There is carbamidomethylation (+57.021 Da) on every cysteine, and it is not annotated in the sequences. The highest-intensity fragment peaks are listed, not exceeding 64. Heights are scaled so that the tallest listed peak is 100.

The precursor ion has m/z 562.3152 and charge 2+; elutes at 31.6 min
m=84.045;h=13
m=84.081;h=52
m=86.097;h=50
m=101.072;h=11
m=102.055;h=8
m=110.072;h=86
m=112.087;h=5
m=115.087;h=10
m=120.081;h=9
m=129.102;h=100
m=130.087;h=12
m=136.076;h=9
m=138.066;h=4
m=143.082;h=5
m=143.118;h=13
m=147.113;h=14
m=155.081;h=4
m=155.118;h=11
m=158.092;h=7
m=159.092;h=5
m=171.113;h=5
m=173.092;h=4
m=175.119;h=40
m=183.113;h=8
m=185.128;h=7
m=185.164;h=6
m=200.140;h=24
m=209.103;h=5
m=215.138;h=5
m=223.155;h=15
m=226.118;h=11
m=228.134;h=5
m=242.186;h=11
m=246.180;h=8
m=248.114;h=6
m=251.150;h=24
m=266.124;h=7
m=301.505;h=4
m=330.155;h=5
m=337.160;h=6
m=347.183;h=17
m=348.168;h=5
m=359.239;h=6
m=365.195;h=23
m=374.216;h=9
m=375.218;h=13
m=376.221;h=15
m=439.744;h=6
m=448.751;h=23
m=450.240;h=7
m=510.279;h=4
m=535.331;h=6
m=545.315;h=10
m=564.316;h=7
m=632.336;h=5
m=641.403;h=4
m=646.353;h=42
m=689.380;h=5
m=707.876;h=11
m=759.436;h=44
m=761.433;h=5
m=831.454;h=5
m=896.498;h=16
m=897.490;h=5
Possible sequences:
  NLHLTGEIAR (low)
  NLHLTGELAR (low)
Leucine and isoleucine cannot be told apart here.
Assigned peaks (best match): 84.045 is E-H2O immonium, 86.097 is L/I immonium, 102.055 is E immonium, 110.072 is H immonium, 112.087 is R-NH3 immonium, 158.092 is y1-NH3, 175.119 is y1, 185.128 is IA internal, 200.140 is a2, 215.138 is LT internal, 223.155 is LH-CO internal, 228.134 is b2, 251.150 is LH internal, 347.183 is b3-H2O, 348.168 is b3-NH3, 359.239 is y3, 365.195 is b3, 439.744 is b8++, 448.751 is y8++, 646.353 is y6, 759.436 is y7, 896.498 is y8

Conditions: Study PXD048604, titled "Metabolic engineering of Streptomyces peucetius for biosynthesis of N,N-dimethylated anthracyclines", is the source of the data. The origin of the sample is Streptomyces peucetius subsp. caesius. For digestion, trypsin was used. MS instrument: Q Exactive HF | fragmentation: HCD.